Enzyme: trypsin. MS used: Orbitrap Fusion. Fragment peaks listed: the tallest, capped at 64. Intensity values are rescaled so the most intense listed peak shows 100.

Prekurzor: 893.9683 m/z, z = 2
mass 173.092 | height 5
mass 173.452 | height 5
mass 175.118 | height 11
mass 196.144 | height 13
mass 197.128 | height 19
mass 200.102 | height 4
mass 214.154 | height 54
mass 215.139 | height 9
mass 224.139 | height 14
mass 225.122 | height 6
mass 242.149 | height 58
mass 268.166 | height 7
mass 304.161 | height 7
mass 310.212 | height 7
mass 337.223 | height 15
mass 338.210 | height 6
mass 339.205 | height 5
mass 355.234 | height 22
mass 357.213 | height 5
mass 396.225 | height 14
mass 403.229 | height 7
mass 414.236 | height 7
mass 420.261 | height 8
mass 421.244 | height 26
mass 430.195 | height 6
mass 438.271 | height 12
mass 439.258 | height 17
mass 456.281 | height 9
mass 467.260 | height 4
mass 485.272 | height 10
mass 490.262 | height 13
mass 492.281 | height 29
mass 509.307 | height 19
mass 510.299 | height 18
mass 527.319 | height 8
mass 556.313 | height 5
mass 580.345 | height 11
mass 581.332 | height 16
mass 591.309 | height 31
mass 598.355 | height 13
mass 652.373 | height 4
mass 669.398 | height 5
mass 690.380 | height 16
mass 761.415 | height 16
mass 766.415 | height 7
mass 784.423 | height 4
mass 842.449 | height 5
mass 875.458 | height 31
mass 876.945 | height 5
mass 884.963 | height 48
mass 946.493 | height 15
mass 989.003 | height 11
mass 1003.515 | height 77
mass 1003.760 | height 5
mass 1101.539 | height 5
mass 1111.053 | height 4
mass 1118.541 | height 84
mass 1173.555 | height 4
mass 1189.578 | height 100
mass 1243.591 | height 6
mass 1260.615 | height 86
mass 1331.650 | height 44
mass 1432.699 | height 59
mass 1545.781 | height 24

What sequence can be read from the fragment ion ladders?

At charge 2+, a precursor m/z of 893.9683 gives a neutral mass of 1785.922 Da.

y-ion series, C-terminus onward, starting at 19.018 (water plus a proton):
y1 175.118: +156.100 = R
y2 304.161: +129.043 = E
y3 403.229: +99.068 = V
y4 490.262: +87.033 = S
y5 591.309: +101.047 = T
y6 690.380: +99.071 = V
y7 761.415: +71.035 = A
y8 875.458: +114.043 = N
y9 946.493: +71.035 = A
y10 1003.515: +57.022 = G
y11 1118.541: +115.026 = D
y12 1189.578: +71.037 = A
y13 1260.615: +71.037 = A
y14 1331.650: +71.035 = A
y15 1432.699: +101.049 = T
y16 1545.781: +113.082 = L/I
Subtracting the last y ion from MH+: 241.15 = a gap (could be L/I + Q, in either order)

b ladder, read from the N-terminal end, beginning with a proton (1.007):
b2 242.149: +241.142 = a gap (could be L/I + Q, in either order)
b3 355.234: +113.085 = L/I
b4 456.281: +101.047 = T
b5 527.319: +71.038 = A
b6 598.355: +71.036 = A
b7 669.398: +71.043 = A
b8 784.423: +115.025 = D

So far the sequence reads {241.142}LTAAADGANAVTSVER, with masses in place of the unread parts. Each L may be isoleucine.

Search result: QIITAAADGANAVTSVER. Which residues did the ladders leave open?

- QI: calculated 241.143, observed 241.142
Peptide mass: 1785.922 Da (calculated).

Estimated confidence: 99%
Peak identities: 173.092 -> internal TA; 175.118 -> y1; 197.128 -> internal IT-18; 214.154 -> a2; 215.139 -> internal IT; 224.139 -> b2-18; 225.122 -> b2-17; 242.149 -> b2; 304.161 -> y2; 337.223 -> b3-18; 338.210 -> b3-17; 355.234 -> b3; 357.213 -> internal ITAA; 403.229 -> y3; 438.271 -> b4-18; 439.258 -> b4-17; 456.281 -> b4; 490.262 -> y4; 509.307 -> b5-18; 527.319 -> b5; 580.345 -> b6-18; 581.332 -> b6-17; 591.309 -> y5; 598.355 -> b6; 669.398 -> b7; 690.380 -> y6; 761.415 -> y7; 766.415 -> b8-18; 784.423 -> b8; 875.458 -> y8; 884.963 -> parent-18(2+); 946.493 -> y9; 1003.515 -> y10; 1118.541 -> y11; 1189.578 -> y12; 1243.591 -> y13-17; 1260.615 -> y13; 1331.650 -> y14; 1432.699 -> y15; 1545.781 -> y16